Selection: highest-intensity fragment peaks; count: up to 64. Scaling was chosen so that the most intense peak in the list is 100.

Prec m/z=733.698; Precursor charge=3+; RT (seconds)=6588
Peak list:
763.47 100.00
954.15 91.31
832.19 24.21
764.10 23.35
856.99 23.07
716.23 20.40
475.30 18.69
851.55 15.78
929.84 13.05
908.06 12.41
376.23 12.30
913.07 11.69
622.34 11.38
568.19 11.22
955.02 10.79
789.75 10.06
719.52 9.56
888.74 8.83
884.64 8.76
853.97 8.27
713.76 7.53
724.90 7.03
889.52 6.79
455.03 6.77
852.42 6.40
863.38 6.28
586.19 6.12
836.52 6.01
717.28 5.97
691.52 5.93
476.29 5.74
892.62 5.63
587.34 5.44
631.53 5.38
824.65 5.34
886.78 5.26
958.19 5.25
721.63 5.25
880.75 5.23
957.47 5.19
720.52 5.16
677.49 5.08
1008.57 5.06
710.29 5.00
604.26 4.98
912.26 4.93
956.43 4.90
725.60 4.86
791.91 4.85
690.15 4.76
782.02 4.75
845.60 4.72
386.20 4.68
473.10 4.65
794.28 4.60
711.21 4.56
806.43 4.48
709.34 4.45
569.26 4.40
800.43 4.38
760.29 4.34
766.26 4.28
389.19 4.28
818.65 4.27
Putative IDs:
1) ANC[Carbamidomethyl]IDSTASAEAVFASEVK[TMT6plex], moderate
Precursor neutral mass: 2198.072 Da
Annotated peaks:
y2 475.30
y1 376.23
y12^2+ or b14^2+ 719.52
b17-18^2+ 853.97
y4 691.52
y2 isotope 476.29
y7 1008.57

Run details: The sample originates from Homo sapiens. Recorded for this sample: strain: SH-SY5Y; material: cell lysate; extract: streptavidin enrichment of probe-labelled proteins. Protease: trypsin. MS2 spectra: CID, acquired on Orbitrap Fusion Lumos. The fragment scans are low resolution (about ±0.5 m/z).